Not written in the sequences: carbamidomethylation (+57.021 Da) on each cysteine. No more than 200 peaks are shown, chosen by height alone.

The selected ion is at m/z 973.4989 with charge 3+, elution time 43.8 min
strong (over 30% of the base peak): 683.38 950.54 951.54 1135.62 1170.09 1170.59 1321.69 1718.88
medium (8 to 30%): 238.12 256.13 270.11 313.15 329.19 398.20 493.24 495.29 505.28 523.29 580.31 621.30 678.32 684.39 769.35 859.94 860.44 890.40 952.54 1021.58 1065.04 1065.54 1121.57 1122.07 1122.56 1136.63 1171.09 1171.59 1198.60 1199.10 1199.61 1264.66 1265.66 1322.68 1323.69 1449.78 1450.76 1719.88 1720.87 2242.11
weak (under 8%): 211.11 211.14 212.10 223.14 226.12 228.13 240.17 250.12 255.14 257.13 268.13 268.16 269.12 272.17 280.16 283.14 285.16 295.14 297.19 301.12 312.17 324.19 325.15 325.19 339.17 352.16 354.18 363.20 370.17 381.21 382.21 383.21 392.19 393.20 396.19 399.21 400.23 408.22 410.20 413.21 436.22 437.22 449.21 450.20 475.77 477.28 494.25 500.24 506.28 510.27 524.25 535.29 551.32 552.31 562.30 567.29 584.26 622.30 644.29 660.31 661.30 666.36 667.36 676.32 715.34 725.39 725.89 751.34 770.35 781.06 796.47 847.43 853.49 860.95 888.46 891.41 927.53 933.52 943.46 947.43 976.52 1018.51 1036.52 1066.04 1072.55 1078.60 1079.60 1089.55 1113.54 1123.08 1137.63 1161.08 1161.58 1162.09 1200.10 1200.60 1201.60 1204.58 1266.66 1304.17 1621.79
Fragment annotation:
* 272.17 = y2
* 329.19 = y3
* 400.23 = y4
* 683.38 = y7
* 796.47 = y8
* 853.49 = y9
* 950.54 = y10
* 475.77 = y10(2+)
* 1021.58 = y11
* 1078.60 = y12
* 1135.62 = y13
* 1264.66 = y14
* 1321.69 = y15
* 1449.78 = y16
* 725.39 = y16(2+)
* 1718.88 = y19
* 859.94 = y19(2+)
* 1036.52 = y23(2+)
* 1065.04 = y24(2+)
* 2242.11 = y25
* 1121.57 = y25(2+)
* 1170.09 = y26(2+)
* 1198.60 = y27(2+)
* 888.46 = y30(3+)
* 256.13 = b3
* 313.15 = b4
* 410.20 = b5
* 523.29 = b6
* 580.31 = b7
* 847.43 = b10
* 1072.55 = b13
* 1200.60 = b14
* 255.14 = y2-NH3
* 312.17 = y3-NH3
* 383.21 = y4-NH3
* 666.36 = y7-NH3
* 933.52 = y10-NH3
* 1161.08 = y26-H2O(2+)
* 1161.58 = y26-NH3(2+)
* 238.12 = b3-H2O
* 295.14 = b4-H2O
* 392.19 = b5-H2O
* 505.28 = b6-H2O
* 562.30 = b7-H2O
* 228.13 = a3
* 285.16 = a4
* 382.21 = a5
* 495.29 = a6
* 552.31 = a7
* 211.11 = int PP[+15.9949]
* 211.14 = int PI
* 226.12 = int QP
* 268.13 = int GPP[+15.9949]
* 268.16 = int GPI
* 270.11 = int PGD
* 283.14 = int GQP
* 325.15 = int GPP[+15.9949]G
* 325.19 = int GPIG
* 339.17 = int P[+15.9949]GPA
* 354.18 = int PAGQ
* 381.21 = int IGPP[+15.9949]
* 396.19 = int P[+15.9949]GPAG
* 398.20 = int PGDK
* 436.22 = int PP[+15.9949]GPA
* 493.24 = int PP[+15.9949]GPAG
* 524.25 = int P[+15.9949]GPAGQ
* 535.29 = int PIGPP[+15.9949]G
* 551.32 = int PGLP[+15.9949]GI
* 257.13 = b3+i
* 399.21 = int PGDK+i
* 506.28 = b6-H2O+i
* 684.39 = y7+i
* 725.89 = y16(2+)+i
* 860.44 = y19(2+)+i
* 860.95 = y19(2+)+2i
* 951.54 = y10+i
* 952.54 = y10+2i
* 1065.54 = y24(2+)+i
* 1066.04 = y24(2+)+2i
* 1079.60 = y12+i
* 1122.07 = y25(2+)+i
* 1122.56 = y25(2+)+2i
* 1136.63 = y13+i
* 1137.63 = y13+2i
* 1162.09 = y26-NH3(2+)+i
* 1170.59 = y26(2+)+i
* 1171.09 = y26(2+)+2i
* 1171.59 = y26(2+)+3i
* 1199.10 = y27(2+)+i
* 1201.60 = b14+i
* 1265.66 = y14+i
* 1266.66 = y14+2i
* 1322.68 = y15+i
* 1323.69 = y15+2i
* 1719.88 = y19+i
* 1720.87 = y19+2i
ID: GPTGPIGPP[+15.9949]GPAGQPGDKGEGGAPGLP[+15.9949]GIAGPR
Conf.: likely
Also possible: none
Measured neutral mass: 2917.475 Da

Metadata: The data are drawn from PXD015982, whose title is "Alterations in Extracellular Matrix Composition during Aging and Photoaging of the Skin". Sample origin: Homo sapiens. Sample details: material: skin, inner arm (sun-protected). The peptides come from proteins digested with trypsin. Data were collected on LTQ Orbitrap Velos.